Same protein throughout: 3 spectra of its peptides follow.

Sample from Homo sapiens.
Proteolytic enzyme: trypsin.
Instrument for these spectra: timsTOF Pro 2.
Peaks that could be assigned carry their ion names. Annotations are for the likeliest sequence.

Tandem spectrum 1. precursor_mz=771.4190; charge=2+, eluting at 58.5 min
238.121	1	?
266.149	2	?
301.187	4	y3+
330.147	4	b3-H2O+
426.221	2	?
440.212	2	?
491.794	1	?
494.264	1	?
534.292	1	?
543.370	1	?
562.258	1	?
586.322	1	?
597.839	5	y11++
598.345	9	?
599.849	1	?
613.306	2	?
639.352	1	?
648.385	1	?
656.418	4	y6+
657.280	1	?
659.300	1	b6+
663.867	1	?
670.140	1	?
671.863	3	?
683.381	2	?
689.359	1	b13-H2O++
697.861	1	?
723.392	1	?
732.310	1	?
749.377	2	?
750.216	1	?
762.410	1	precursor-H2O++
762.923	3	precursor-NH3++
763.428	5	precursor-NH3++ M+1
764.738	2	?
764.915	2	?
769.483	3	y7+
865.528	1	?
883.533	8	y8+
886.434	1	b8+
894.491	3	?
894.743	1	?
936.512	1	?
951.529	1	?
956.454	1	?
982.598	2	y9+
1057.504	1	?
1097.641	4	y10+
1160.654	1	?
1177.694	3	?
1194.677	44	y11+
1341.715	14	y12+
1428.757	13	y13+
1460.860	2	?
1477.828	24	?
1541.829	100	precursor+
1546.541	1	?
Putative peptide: ISM[Oxidation]PDVNLNLKGPK, 0.99

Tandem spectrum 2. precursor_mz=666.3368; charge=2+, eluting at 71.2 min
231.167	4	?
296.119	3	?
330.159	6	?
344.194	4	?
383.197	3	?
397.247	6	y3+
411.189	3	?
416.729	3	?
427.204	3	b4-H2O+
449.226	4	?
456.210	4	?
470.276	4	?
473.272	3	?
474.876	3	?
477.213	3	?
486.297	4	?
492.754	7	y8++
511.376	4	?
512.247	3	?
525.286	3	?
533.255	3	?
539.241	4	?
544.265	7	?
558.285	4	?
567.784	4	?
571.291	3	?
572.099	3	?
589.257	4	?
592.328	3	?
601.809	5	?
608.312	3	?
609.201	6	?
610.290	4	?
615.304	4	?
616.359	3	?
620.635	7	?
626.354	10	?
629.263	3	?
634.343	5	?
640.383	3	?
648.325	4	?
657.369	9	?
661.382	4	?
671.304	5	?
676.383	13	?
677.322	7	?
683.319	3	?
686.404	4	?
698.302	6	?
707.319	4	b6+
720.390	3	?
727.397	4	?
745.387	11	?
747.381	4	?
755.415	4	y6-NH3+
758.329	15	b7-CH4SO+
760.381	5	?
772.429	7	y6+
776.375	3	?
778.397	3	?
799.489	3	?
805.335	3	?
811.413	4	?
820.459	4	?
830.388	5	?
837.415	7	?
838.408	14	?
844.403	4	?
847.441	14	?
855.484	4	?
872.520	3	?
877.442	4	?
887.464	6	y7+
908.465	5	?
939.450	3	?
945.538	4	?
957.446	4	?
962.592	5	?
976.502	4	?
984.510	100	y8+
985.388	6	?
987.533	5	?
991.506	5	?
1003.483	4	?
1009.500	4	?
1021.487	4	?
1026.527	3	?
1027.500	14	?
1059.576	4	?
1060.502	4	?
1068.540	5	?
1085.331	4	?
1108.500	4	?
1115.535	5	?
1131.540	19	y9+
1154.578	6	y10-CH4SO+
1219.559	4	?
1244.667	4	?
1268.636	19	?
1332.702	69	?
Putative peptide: ISM[Oxidation]PDFDLHLK, 0.98

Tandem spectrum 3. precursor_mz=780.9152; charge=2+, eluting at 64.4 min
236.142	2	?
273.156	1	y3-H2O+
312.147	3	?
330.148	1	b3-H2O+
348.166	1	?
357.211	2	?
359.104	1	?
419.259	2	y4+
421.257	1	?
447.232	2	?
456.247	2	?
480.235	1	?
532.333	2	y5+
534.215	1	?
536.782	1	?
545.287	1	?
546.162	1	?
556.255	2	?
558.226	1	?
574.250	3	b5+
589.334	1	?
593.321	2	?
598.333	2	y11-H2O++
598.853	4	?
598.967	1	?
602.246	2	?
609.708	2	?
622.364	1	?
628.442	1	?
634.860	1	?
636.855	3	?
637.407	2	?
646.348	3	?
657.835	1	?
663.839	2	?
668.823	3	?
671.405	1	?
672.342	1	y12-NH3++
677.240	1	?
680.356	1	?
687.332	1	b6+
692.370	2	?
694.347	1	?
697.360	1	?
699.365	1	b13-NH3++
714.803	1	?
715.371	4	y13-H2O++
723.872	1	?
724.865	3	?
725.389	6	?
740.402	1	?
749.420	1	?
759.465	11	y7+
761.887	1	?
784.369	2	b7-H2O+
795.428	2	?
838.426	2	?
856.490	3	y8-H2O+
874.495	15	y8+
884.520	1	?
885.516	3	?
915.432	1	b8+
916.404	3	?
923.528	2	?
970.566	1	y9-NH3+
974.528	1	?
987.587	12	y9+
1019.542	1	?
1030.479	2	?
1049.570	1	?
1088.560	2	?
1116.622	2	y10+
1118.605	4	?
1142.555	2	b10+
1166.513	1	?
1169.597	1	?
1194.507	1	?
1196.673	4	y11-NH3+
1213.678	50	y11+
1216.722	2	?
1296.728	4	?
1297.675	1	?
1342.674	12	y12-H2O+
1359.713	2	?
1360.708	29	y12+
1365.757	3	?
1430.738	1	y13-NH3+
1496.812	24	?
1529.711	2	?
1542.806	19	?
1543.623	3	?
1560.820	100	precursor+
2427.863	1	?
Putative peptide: ISM[Oxidation]PEIDLNLKGSK, 0.99

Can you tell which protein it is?
Neuroblast differentiation-associated protein AHNAK (AHNAK, Q09666).